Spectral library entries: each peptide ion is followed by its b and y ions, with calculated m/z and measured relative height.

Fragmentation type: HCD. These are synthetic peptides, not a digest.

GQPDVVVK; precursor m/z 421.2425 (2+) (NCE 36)
mz 147.113 abund 999 y1
mz 186.087 abund 974 b2
mz 246.181 abund 919 y2
mz 328.703 abund 305 y6(2+)
mz 345.250 abund 572 y3
mz 444.318 abund 564 y4
mz 559.345 abund 448 y5
mz 656.398 abund 936 y6
mz 695.372 abund 56 b7

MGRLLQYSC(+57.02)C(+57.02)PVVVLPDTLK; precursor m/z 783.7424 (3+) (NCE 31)
mz 147.113 abund 79 y1
mz 260.197 abund 36 y2
mz 287.166 abund 22 y5(2+)
mz 345.170 abund 35 b3
mz 350.202 abund 50 b6(2+)
mz 361.245 abund 113 y3
mz 431.734 abund 81 b7(2+)
mz 458.254 abund 32 b4
mz 475.250 abund 125 b8(2+)
mz 476.271 abund 53 y4
mz 540.837 abund 195 y10(2+)
mz 571.338 abund 205 b5
mz 573.324 abund 999 y5
mz 620.852 abund 88 y11(2+)
mz 635.280 abund 141 b10(2+)
mz 686.408 abund 497 y6
mz 699.397 abund 403 b6
mz 733.341 abund 95 b12(2+)
mz 744.383 abund 31 y13(2+)
mz 782.875 abund 34 b13(2+)
mz 785.477 abund 733 y7
mz 862.460 abund 269 b7
mz 884.545 abund 850 y8
mz 949.492 abund 215 b8
mz 983.614 abund 149 y9
mz 1080.666 abund 712 y10
mz 1109.523 abund 240 b9
mz 1240.697 abund 54 y11
mz 1269.554 abund 361 b10
mz 1465.675 abund 54 b12
mz 1564.743 abund 29 b13

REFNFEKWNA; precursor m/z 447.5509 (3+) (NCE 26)
mz 204.098 abund 37 y2
mz 286.151 abund 321 b2
mz 390.177 abund 74 y3
mz 397.695 abund 38 y6(2+)
mz 433.219 abund 507 b3
mz 518.272 abund 137 y4
mz 547.262 abund 999 b4
mz 569.277 abund 52 b8(2+)
mz 626.299 abund 145 b9(2+)
mz 647.315 abund 192 y5
mz 694.331 abund 179 b5
mz 794.383 abund 67 y6
mz 823.373 abund 255 b6
mz 951.468 abund 47 b7

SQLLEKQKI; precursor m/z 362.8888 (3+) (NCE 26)
mz 132.102 abund 201 y1
mz 216.098 abund 768 b2
mz 258.679 abund 58 y4(2+)
mz 260.197 abund 168 y2
mz 323.200 abund 149 y5(2+)
mz 329.182 abund 110 b3
mz 379.742 abund 602 y6(2+)
mz 388.255 abund 136 y3
mz 436.284 abund 999 y7(2+)
mz 500.314 abund 128 y8(2+)
mz 516.350 abund 313 y4
mz 645.393 abund 774 y5
mz 758.477 abund 510 y6

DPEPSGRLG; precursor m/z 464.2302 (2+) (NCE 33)
mz 189.123 abund 10 y2
mz 213.087 abund 286 b2
mz 245.143 abund 9 y5(2+)
mz 293.669 abund 142 y6(2+)
mz 342.130 abund 157 b3
mz 345.224 abund 7 y3
mz 358.190 abund 2 y7(2+)
mz 370.172 abund 3 b7(2+)
mz 402.246 abund 49 y4
mz 406.717 abund 33 y8(2+)
mz 426.714 abund 3 b8(2+)
mz 439.182 abund 3 b4
mz 489.278 abund 133 y5
mz 586.331 abund 999 y6
mz 715.373 abund 107 y7
mz 812.426 abund 3 y8

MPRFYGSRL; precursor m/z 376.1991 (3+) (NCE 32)
mz 132.102 abund 56 y1
mz 375.235 abund 28 y3
mz 385.202 abund 27 b3
mz 432.257 abund 213 y4
mz 449.748 abund 52 y7(2+)
mz 498.275 abund 999 y8(2+)
mz 595.320 abund 82 y5
mz 742.388 abund 175 y6

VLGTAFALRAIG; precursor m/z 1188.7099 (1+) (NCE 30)
mz 416.262 abund 307 y4
mz 660.372 abund 307 b7
mz 773.456 abund 412 b8
mz 929.557 abund 999 b9
mz 1000.594 abund 510 b10
mz 1113.678 abund 344 b11

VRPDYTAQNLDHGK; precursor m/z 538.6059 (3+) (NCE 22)
mz 171.100 abund 16 y3(2+)
mz 204.134 abund 168 y2
mz 256.177 abund 138 b2
mz 341.193 abund 184 y3
mz 342.177 abund 160 y6(2+)
mz 366.687 abund 422 b6(2+)
mz 402.206 abund 292 b7(2+)
mz 406.206 abund 405 y7(2+)
mz 441.725 abund 414 y8(2+)
mz 456.220 abund 431 y4
mz 466.235 abund 399 b8(2+)
mz 468.257 abund 149 b4
mz 492.249 abund 101 y9(2+)
mz 523.257 abund 398 b9(2+)
mz 569.304 abund 369 y5
mz 573.781 abund 189 y10(2+)
mz 579.799 abund 145 b10(2+)
mz 631.320 abund 392 b5
mz 637.312 abund 131 b11(2+)
mz 679.820 abund 193 y12(2+)
mz 683.347 abund 999 y6
mz 705.842 abund 363 b12(2+)
mz 732.367 abund 680 b6
mz 734.352 abund 115 b13(2+)
mz 803.405 abund 646 b7
mz 811.406 abund 543 y7
mz 882.443 abund 255 y8
mz 931.463 abund 188 b8
mz 1045.506 abund 75 b9